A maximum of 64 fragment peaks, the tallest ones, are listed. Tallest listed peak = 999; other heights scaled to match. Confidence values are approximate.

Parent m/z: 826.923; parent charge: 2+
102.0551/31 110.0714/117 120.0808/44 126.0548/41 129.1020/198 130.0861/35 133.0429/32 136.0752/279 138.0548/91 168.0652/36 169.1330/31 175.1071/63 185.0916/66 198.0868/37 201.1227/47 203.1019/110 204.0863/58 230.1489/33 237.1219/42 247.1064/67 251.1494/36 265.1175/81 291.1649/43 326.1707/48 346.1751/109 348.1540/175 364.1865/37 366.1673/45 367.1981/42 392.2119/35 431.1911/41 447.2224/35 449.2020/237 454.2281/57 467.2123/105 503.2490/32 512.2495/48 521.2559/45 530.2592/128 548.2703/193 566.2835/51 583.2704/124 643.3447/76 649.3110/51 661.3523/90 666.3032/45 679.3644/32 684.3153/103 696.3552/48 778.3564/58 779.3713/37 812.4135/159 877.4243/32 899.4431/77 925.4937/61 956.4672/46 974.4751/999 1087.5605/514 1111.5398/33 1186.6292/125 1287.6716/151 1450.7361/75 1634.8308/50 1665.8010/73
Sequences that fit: {"TTYTVLPVEQETKSG": "99%"}
Modified residues: none | Intensity explained: 72% | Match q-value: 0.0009 | Protein match: Ceruloplasmin (Cp, Q61147) | Protein positions: 1047-1061 | Precursor neutral mass: 1651.831 Da | Order not fixed by the main ion series: K13-G15
Marked peaks:
102.0551/31 [imm. E] 110.0714/117 [?] 120.0808/44 [?] 126.0548/41 [?] 129.1020/198 [?] 130.0861/35 [?] 133.0429/32 [?] 136.0752/279 [imm. Y] 138.0548/91 [?] 168.0652/36 [?] 169.1330/31 [?] 175.1071/63 [a2] 185.0916/66 [b2-H2O] 198.0868/37 [?] 201.1227/47 [internal TV] 203.1019/110 [b2] 204.0863/58 [?] 230.1489/33 [internal TK] 237.1219/42 [internal TY-CO] 247.1064/67 [internal TY-H2O] 251.1494/36 [?] 265.1175/81 [internal TY] 291.1649/43 [y3] 326.1707/48 [internal PVE] 346.1751/109 [internal YTV-H2O] 348.1540/175 [b3-H2O] 364.1865/37 [internal YTV] 366.1673/45 [b3] 367.1981/42 [?] 392.2119/35 [y4] 431.1911/41 [?] 447.2224/35 [?] 449.2020/237 [b4-H2O] 454.2281/57 [internal PVEQ] 467.2123/105 [b4] 503.2490/32 [y5-H2O] 512.2495/48 [?] 521.2559/45 [y5] 530.2592/128 [?] 548.2703/193 [b5-H2O] 566.2835/51 [b5] 583.2704/124 [internal PVEQE] 643.3447/76 [?] 649.3110/51 [y6] 661.3523/90 [b6-H2O] 666.3032/45 [?] 679.3644/32 [b6] 684.3153/103 [internal PVEQET] 696.3552/48 [?] 778.3564/58 [y7] 779.3713/37 [?] 812.4135/159 [?] 877.4243/32 [y8] 899.4431/77 [?] 925.4937/61 [?] 956.4672/46 [y9-H2O] 974.4751/999 [y9] 1087.5605/514 [y10] 1111.5398/33 [?] 1186.6292/125 [y11] 1287.6716/151 [y12] 1450.7361/75 [y13] 1634.8308/50 [?] 1665.8010/73 [?]

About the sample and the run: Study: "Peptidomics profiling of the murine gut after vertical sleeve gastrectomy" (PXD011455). The sample was obtained from Mus musculus. Recorded for this sample: extract: 80% acetonitrile supernatant, HLB solid phase extraction, reduced and alkylated peptides. No enzymatic digestion preceded the measurement of these peptides. Run on Q Exactive.